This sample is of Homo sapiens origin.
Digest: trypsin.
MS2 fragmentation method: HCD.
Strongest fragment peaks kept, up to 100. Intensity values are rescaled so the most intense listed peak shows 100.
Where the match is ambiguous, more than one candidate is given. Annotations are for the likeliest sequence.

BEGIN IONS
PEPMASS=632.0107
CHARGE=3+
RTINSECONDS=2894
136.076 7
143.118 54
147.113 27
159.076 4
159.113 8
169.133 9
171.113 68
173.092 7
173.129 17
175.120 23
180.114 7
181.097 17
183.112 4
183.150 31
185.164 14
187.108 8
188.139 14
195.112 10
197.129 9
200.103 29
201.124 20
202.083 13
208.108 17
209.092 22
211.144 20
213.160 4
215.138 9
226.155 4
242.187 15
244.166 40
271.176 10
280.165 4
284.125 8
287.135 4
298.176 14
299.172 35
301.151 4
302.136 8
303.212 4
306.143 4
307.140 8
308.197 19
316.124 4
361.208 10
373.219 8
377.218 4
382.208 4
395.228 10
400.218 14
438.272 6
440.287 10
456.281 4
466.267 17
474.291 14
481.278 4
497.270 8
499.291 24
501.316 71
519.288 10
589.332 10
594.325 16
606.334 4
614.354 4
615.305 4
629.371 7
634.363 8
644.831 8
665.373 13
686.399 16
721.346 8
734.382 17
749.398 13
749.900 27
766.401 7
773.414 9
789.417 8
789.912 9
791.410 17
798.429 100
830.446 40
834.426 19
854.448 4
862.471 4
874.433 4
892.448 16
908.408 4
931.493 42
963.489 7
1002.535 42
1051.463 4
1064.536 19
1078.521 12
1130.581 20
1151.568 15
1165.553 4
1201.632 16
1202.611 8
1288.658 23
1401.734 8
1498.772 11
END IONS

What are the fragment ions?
{"y1+ +K": 147.11, "y2+ +R": 303.21, "y4+ +PT": 501.32, "y5+ +Q": 629.37, "y6+ +G": 686.40, "y7+ +S": 773.41, "y8+ +G": 830.45, "y9+ +T": 931.49, "y10+ +A": 1002.54, "y11+ +Q": 1130.58, "y12+ +A": 1201.63, "y13+ +S": 1288.66, "y13++": 644.83, "y14+ +L": 1401.73, "y15+ +P": 1498.77, "y15++": 749.90, "y16++ +P": 798.43, "y17++ +Q": 862.47, "b2+ +VA": 171.11, "b3+ +Q": 299.17, "y16-H2O++": 789.42, "y16-NH3++": 789.91, "b6-NH3+": 589.33, "a2+": 143.12, "a3+": 271.18, "int SA": 159.08, "int AT": 173.09, "int LS-CO": 173.13, "int LS-H2O": 183.11, "int PL-CO": 183.15, "int PP": 195.11, "int AQ": 200.10, "int LS": 201.12, "int GSG": 202.08, "int PL": 211.14, "int PLS-H2O": 280.17, "int SAQ": 287.14, "int PLS": 298.18, "int QAT": 301.15, "int PPL": 308.20, "int PPLS": 395.23, "int LSAQ": 400.22, "int PPLSA": 466.27, "int PLSAQ": 497.27, "int PPLSAQ": 594.33}

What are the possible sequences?
  VAQPPLSAQATGSGQPTRK - high

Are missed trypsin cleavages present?
1 in total, after R18.

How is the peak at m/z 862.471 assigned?
m/z 862.471 = y17++; the last 17 residues (QPPLSAQATGSGQPTRK), charge 2+.

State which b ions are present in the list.
b2 and b3.

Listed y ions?
y1, y2, y4, y5, y6, y7, y8, y9, y10, y11, y12, y13, y14, y15, y16 and y17.